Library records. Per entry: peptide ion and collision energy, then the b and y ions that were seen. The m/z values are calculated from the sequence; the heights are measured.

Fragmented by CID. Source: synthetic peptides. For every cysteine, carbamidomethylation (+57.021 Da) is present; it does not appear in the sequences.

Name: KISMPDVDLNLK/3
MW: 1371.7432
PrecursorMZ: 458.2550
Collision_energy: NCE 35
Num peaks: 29
147.113 5 y1
187.624 4 y3 2+
230.633 4 b4 2+
242.186 5 b2
244.166 4 y4 2+
260.197 9 y2
301.679 15 y5 2+
329.218 4 b3
336.673 18 b6 2+
351.213 31 y6 2+
374.240 13 y3
386.207 49 b7 2+
408.727 9 y7 2+
443.721 31 b8 2+
460.259 1 b4
487.324 39 y4
500.263 7 b9 2+
522.773 5 y9 2+
557.312 5 b5
566.289 4 y10 2+
602.351 100 y5
613.826 8 b11 2+
622.831 3 y11 2+
672.339 51 b6
701.419 22 y6
771.407 5 b7
816.446 6 y7
886.434 1 b8
913.499 1 y8

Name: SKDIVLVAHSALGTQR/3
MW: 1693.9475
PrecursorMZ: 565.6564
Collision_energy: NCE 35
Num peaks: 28
216.134 8 b2
328.703 2 b6 2+
331.161 5 b3
404.225 1 y3
435.233 8 y8 2+
444.245 5 b4
461.247 15 y4
470.752 7 y9 2+
482.285 9 b9 2+
520.286 7 y10 2+
525.801 7 b10 2+
543.314 6 b5
574.331 7 y5
576.828 9 y11 2+
617.861 7 b12 2+
626.362 24 y12 2+
645.368 7 y6
646.372 4 b13 2+
656.398 3 b6
682.904 20 y13 2+
732.400 16 y7
740.418 100 y14 2+
755.466 3 b7
760.925 2 b15 2+
826.503 4 b8
869.459 8 y8
940.496 3 y9
1039.564 1 y10

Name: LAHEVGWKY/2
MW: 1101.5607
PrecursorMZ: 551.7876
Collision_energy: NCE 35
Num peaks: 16
182.081 5 y1
185.128 1 b2
304.164 2 b6 2+
310.176 14 y2
322.187 8 b3
451.230 17 b4
459.727 100 y7 2+
461.251 29 b8 2+
495.246 13 y8 2+
496.255 4 y3
607.320 7 b6
652.345 13 y5
781.388 12 y6
793.399 57 b7
918.447 6 y7
921.494 8 b8

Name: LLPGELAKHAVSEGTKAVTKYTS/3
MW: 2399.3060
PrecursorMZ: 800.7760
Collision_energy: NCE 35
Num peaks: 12
528.290 4 y10 2+
599.304 4 y5
694.413 4 b7
769.409 7 y7
789.910 11 y15 2+
889.476 7 y17 2+
901.512 7 b18 2+
946.018 7 y18 2+
1016.083 19 b20 2+
1039.050 7 y20 2+
1087.576 100 y21 2+
1097.615 7 b21 2+

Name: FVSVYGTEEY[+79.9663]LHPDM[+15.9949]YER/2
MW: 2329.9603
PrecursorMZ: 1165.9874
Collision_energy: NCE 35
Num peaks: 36
467.225 2 y3
596.308 4 b5
614.260 15 y4
660.260 4 y9 2+
724.781 1 y10 2+
729.287 4 y5
753.321 3 b12 2+
754.377 2 b7
789.303 2 y11 2+
801.847 1 b13 2+
826.340 100 y6
839.826 3 y12 2+
859.361 4 b14 2+
868.337 10 y13 2+
883.420 2 b8
932.879 3 b15 2+
949.869 26 y14 2+
963.399 46 y7
999.403 12 y15 2+
1012.462 9 b9
1042.919 28 y16 2+
1076.483 18 y8
1078.932 3 b17 2+
1092.453 5 y17 2+
1255.492 8 b10
1319.513 13 y9
1368.576 7 b11
1448.555 5 y10
1505.635 69 b12
1577.598 2 y11
1602.688 2 b13
1678.646 4 y12
1717.715 13 b14
1735.667 14 y13
1864.750 2 b15
1898.730 6 y14

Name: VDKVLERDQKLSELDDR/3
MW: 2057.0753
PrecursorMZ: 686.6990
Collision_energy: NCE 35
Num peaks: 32
290.146 27 y2
343.198 2 b3
405.173 2 y3
424.211 4 y7 2+
442.266 8 b4
478.264 3 b8 2+
488.259 3 y8 2+
518.257 6 y4
542.293 1 b9 2+
552.288 10 y9 2+
555.350 4 b5
606.341 16 b10 2+
609.802 10 y10 2+
647.299 5 y5
662.883 15 b11 2+
706.399 4 b12 2+
734.332 30 y6
752.374 11 y12 2+
770.920 8 b13 2+
808.916 47 y13 2+
827.462 4 b14 2+
840.494 4 b7
847.416 20 y7
858.450 36 y14 2+
884.976 100 b15 2+
922.497 10 y15 2+
942.489 17 b16 2+
955.521 24 b8
975.511 2 y8
980.011 3 y16 2+
1083.579 3 b9
1103.569 2 y9

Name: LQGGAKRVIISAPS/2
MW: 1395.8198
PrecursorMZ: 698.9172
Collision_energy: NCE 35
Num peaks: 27
203.103 11 y2
242.150 8 b2
274.140 4 y3
299.171 2 b3
356.193 2 b4
361.172 1 y4
462.293 2 b9 2+
474.256 5 y5
518.835 23 b10 2+
555.325 2 b6
562.351 13 b11 2+
578.346 9 y12 2+
587.340 2 y6
597.870 100 b12 2+
642.375 13 y13 2+
646.396 20 b13 2+
686.408 6 y7
711.426 2 b7
810.494 6 b8
842.509 6 y8
923.578 22 b9
970.604 3 y9
1036.663 28 b10
1098.663 2 y11
1123.695 4 b11
1155.684 13 y12
1194.732 58 b12